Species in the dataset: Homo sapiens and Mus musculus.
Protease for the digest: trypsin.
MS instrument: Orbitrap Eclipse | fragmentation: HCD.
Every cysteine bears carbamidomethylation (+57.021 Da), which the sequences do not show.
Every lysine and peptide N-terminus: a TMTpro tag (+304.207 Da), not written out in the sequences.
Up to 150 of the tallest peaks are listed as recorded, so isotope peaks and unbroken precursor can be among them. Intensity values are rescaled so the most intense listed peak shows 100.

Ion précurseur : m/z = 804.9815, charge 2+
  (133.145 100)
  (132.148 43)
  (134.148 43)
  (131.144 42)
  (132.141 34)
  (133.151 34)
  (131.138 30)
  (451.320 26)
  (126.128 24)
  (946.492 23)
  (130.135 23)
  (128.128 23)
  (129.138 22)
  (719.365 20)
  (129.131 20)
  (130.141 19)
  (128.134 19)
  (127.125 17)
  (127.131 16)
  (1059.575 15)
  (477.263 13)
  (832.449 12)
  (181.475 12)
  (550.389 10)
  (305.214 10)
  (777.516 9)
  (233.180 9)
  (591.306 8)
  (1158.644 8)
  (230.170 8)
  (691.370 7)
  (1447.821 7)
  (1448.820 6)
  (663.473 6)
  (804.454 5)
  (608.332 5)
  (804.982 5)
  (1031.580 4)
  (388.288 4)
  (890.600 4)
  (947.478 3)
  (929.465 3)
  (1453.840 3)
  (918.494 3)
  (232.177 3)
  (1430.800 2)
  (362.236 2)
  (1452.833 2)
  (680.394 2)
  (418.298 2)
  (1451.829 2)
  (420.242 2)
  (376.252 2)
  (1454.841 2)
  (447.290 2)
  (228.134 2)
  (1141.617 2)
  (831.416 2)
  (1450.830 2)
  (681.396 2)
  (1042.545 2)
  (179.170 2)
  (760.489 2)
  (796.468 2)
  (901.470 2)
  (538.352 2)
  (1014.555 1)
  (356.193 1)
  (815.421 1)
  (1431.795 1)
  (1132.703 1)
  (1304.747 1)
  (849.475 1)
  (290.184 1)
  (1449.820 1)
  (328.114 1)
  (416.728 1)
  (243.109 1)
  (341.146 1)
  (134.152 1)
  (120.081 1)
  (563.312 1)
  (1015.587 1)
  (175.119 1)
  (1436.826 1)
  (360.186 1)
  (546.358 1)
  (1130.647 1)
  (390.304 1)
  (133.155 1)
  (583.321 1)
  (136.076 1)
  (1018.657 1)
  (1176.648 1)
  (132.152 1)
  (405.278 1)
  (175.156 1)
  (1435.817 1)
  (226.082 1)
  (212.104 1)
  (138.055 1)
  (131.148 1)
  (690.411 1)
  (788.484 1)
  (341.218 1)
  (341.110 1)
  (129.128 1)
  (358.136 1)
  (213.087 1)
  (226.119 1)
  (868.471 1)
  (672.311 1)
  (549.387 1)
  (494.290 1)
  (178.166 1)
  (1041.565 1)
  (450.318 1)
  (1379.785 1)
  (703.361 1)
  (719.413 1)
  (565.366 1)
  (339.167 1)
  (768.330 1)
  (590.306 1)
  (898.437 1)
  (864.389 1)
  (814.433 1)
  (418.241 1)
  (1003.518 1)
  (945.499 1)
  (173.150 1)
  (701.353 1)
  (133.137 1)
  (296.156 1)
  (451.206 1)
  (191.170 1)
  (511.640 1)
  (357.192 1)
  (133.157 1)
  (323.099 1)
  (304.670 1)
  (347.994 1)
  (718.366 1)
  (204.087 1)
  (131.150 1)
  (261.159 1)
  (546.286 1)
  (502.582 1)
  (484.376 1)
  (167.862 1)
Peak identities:
126.128 reporter
127.125 reporter
127.131 reporter
128.128 reporter
128.134 reporter
129.128 reporter
129.131 reporter
129.138 reporter
130.135 reporter
130.141 reporter
131.138 reporter
131.144 reporter
131.148 reporter
131.150 reporter
132.141 reporter
132.148 reporter
132.152 reporter
133.137 reporter
133.145 reporter
133.151 reporter
133.155 reporter
133.157 reporter
134.148 reporter
134.152 reporter
228.134 int. LN
243.109 int. NQ
305.214 cleaved tag
341.218 int. LNL
356.193 int. NQL
358.136 int. DNQ
362.236 b1
451.320 y1
477.263 b2
550.389 y2
563.312 a3
591.306 b3
663.473 y3
691.370 a4
701.353 b4-H2O
719.365 b4
760.489 y4-NH3
777.516 y4
796.468 prec-NH3++
804.454 a5
804.982 prec++
814.433 b5-H2O
815.421 b5-NH3
832.449 b5
890.600 y5
918.494 a6
929.465 b6-NH3
946.492 b6
1018.657 y6
1031.580 a7
1041.565 b7-H2O
1042.545 b7-NH3
1059.575 b7
1130.647 a8
1132.703 y7
1141.617 b8-NH3
1158.644 b8
Best candidate: GDNQLNLVK (99%)
Modifications: only the fixed ones
Precursor mass error: -0.5 ppm
Explained intensity: 83%
Cleavages seen: 8 of 8
Protein: Isoleucine--tRNA ligase, cytoplasmic (Iars1, Q8BU30)
Stretches of unproven order: none